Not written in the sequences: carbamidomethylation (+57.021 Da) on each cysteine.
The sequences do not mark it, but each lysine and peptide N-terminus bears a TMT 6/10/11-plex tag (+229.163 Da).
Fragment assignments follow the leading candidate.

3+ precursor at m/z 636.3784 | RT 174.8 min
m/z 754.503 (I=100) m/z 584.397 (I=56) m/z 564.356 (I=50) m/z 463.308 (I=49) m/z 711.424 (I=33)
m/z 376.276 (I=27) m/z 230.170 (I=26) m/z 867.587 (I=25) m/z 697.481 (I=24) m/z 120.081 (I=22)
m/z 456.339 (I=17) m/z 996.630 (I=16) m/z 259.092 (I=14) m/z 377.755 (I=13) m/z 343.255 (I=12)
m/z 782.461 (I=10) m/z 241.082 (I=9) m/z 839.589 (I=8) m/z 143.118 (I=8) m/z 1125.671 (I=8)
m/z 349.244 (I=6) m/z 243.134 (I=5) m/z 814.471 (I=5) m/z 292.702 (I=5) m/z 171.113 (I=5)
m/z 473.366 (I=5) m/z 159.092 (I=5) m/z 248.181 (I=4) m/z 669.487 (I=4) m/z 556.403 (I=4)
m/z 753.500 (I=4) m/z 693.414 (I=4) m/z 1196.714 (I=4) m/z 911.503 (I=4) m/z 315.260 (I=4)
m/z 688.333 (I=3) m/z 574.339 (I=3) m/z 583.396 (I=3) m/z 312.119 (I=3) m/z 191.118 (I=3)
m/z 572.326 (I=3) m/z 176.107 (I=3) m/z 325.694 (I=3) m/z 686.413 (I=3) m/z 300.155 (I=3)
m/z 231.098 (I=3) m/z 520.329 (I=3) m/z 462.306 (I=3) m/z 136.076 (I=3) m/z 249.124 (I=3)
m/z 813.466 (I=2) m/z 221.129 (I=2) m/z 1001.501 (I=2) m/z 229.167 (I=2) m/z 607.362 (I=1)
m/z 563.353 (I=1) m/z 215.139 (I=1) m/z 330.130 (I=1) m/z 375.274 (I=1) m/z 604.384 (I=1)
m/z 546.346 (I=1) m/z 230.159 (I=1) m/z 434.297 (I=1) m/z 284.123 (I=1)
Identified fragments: 754.50 -> b(5), 584.40 -> b(3), 564.36 -> y(3), 463.31 -> y(2), 711.42 -> y(4), 376.28 -> y(1), 230.17 -> whole tag, 867.59 -> b(6), 697.48 -> b(4), 120.08 -> imm(F), 456.34 -> b(2), 996.63 -> b(7), 259.09 -> int(EE), 343.26 -> b(1), 782.46 -> y(5), 241.08 -> int(EE-H2O), 839.59 -> a(6), 143.12 -> int(LG-CO), 1125.67 -> b(8), 243.13 -> int(IE), 171.11 -> int(LG), 669.49 -> a(4), 556.40 -> a(3), 693.41 -> y(4)-H2O, 1196.71 -> b(9), 911.50 -> y(6), 315.26 -> a(1), 312.12 -> int(EEA-H2O), 300.16 -> int(GIE), 231.10 -> int(EE-CO), 249.12 -> int(FT), 221.13 -> int(FT-CO), 215.14 -> int(IE-CO), 330.13 -> int(EEA), 546.35 -> y(3)-H2O
Best match: LLQLGIEEAFTSK
Match confidence: 0.99
Mods: only the fixed ones | Mass error: -2.5 ppm | Intensity explained: 86% | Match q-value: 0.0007 | Protein match: Alpha-1-antichymotrypsin (SERPINA3, P01011) | Protein's organism: Homo sapiens | Observed mass: 1906.113 Da | Order taken from the database: none

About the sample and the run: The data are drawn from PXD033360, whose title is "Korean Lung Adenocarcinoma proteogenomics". Sample species: Homo sapiens. Conditions of this sample: material: lung tissue; clinical group: never-smoker lung adenocarcinoma without EGFR or ALK alteration; extract: tryptic peptides, high-pH reversed-phase fraction, global proteome; fraction: 19. The protease here was trypsin. Fragment spectra were generated by HCD and measured on Q Exactive.